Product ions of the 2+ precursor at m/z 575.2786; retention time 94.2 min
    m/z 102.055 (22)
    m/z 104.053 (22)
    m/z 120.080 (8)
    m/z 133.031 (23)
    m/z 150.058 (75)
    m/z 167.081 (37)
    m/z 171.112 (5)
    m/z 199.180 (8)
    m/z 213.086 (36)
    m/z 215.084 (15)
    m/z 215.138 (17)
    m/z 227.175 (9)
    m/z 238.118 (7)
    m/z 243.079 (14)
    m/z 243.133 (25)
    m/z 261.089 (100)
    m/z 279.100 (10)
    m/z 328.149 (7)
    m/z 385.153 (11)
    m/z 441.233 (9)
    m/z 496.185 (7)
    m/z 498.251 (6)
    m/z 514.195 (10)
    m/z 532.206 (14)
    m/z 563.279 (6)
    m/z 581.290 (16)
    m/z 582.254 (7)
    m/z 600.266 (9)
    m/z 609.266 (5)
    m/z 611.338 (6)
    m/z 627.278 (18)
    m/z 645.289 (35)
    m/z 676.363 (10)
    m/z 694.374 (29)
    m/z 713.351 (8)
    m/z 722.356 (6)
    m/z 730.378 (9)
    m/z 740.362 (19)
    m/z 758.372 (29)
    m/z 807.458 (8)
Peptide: M[Oxidation]GPTELLIEM (firm, 99%)
PTMs: oxidation on M1; Elemental formula: C49H84N10O17S2; Monoisotopic mass: 1148.5457 Da; Mass error: -2.7 ppm; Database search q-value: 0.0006; Cleavage: one end was not made by the enzyme; Residues whose order the peaks leave open: M1-E5
Peak labels: 102.055 = Imm-E, 104.053 = Imm-M, 150.058 = y1, 199.180 = LL-CO internal, 215.138 = EL-CO internal, 227.175 = LL internal, 238.118 = b3-CH4SO, 243.133 = EL internal, 261.089 = y2-H2O, 279.100 = y2, 328.149 = PTE internal, 385.153 = b4-H2O, 441.233 = PTEL internal, 514.195 = b5-H2O, 532.206 = b5, 581.290 = b6-CH4SO, 627.278 = b6-H2O, 645.289 = b6, 694.374 = b7-CH4SO, 730.378 = a7, 740.362 = b7-H2O, 758.372 = b7, 807.458 = b8-CH4SO

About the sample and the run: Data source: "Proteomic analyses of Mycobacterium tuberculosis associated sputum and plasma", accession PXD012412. Species in the dataset: Mycobacterium tuberculosis and Homo sapiens. Proteomic survey of sputum and blood plasma from people with active tuberculosis, latent tuberculosis and healthy individuals, aiming to find biomarkers that distinguish infection outcomes. Conditions of this sample: extract: FASP tryptic digest. Digest: trypsin. MS/MS on Q Exactive, fragmentation by HCD.